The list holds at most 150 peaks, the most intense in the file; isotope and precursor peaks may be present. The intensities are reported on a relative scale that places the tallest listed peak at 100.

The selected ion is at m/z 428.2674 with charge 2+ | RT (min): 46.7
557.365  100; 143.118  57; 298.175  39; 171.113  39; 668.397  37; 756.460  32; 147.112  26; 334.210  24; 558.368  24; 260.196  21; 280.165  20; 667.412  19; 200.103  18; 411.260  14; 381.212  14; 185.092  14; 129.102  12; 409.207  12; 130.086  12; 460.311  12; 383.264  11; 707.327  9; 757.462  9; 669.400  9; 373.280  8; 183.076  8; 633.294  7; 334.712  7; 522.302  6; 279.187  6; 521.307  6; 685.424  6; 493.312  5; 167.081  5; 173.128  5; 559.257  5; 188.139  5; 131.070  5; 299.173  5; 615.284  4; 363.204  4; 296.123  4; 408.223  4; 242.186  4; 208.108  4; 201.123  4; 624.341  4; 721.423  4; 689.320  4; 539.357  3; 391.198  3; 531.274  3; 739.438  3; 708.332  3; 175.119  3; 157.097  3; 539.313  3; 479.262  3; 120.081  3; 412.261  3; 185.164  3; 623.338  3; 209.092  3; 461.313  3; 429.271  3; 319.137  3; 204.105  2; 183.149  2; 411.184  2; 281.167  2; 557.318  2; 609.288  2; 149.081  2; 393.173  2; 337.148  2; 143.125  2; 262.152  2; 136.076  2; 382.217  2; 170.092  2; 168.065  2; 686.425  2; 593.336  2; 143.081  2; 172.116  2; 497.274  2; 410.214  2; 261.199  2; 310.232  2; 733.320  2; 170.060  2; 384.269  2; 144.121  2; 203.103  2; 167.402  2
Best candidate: VAQPSLLK
Assignment confidence: 0.99
Mods: none | Elemental formula: C39H70N10O11 | Monoisotopic mass: 854.5226 Da | Matched intensity: 75% | Bond coverage: 7 of 7 | Organism: Marchantia polymorpha | Neutral mass: 854.520 Da | Stretches of unproven order: none
Annotation: y5+ (557.37), a2+ (143.12), int. PSL (298.18), b2+ (171.11), y6-NH3+ (668.40), y7+ (756.46), y1+ (147.11), y6-H2O++ (334.21), y5+ 13C (558.37), y2+ (260.20), int. PSL-H2O (280.17), y6-H2O+ (667.41), int. AQ (200.10), int. PSLL (411.26), int. PS (185.09), y1-H2O+ (129.10), y1-NH3+ (130.09), y4+ (460.31), y7+ 13C (757.46), y6-NH3+ 13C (669.40), y3+ (373.28), y6-H2O++ 13C (334.71), y5++ (279.19), y6+ (685.42), int. PS-H2O (167.08), int. SL-CO (173.13), b3+ (299.17), y2-H2O+ (242.19), int. SL (201.12), y5-H2O+ (539.36), y7-NH3+ (739.44), int. PS-CO (157.10), int. PSLL 13C (412.26), y4+ 13C (461.31), int. PSL-H2O 13C (281.17), y6+ 13C (686.43), b2+ 13C (172.12), y2+ 13C (261.20), a2+ 13C (144.12)

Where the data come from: Origin (species): Marchantia polymorpha. The protein sample was treated with trypsin for digestion. Run on Orbitrap Exploris 480, fragmented with HCD.